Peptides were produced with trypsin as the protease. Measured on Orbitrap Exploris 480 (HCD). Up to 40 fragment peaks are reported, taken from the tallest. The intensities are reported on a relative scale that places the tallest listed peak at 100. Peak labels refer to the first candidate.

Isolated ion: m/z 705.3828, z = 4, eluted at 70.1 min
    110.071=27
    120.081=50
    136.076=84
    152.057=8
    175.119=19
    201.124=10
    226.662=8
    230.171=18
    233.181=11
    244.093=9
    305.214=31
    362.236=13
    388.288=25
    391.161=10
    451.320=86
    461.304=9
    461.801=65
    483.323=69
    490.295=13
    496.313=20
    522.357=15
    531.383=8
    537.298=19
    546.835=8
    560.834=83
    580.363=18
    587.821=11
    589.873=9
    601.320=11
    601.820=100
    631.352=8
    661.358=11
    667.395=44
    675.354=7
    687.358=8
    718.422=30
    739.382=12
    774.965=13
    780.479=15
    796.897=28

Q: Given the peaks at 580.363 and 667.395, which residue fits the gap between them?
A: The match is serine (S): gap 87.032, residue mass 87.032.

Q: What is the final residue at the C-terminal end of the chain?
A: Residue: lysine (K).

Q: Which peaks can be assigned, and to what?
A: y1 +K[+304.2071] 451.320 | y2 +E 580.363 | y3 +S 667.395 | y4 +L 780.479 | b1 +[+304.2071]-G 362.236 | b2 +Q 490.295 | b3++ +K[+304.2071] 461.801 | b4++ +C[+47.9847] 537.298 | b5++ +E 601.820 | b6++ +F 675.354 | b7++ +Q 739.382 | b8++ +D 796.897 | int(LS) 201.124 | int(QD) 244.093 | int(FQD) 391.161 | immonium F 120.081 | immonium Y 136.076 | cleaved tag 305.214

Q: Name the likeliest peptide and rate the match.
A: [+304.2071]-GQK[+304.2071]C[+47.9847]EFQDAYVLLSEK[+304.2071]
Confidence in the match: fairly confident

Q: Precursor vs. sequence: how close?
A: Error -0.7 ppm vs. calculated m/z 705.3833.